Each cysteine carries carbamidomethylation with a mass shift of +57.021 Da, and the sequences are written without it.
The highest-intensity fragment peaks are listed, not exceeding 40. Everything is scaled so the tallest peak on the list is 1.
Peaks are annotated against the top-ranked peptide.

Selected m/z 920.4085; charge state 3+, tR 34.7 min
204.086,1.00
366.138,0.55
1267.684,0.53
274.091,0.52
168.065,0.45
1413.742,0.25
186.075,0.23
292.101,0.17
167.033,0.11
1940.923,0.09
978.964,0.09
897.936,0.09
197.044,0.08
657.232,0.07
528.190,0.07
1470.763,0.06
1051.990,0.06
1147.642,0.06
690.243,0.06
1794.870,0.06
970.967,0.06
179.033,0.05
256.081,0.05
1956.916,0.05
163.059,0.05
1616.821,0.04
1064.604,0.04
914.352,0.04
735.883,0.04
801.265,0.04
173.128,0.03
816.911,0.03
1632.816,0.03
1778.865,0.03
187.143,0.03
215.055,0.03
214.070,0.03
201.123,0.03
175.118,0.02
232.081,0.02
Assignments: none made
Peptide call: none found
Measured neutral mass: 2758.204 Da

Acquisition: Proteolysis: trypsin. The experiment used HCD for fragmentation.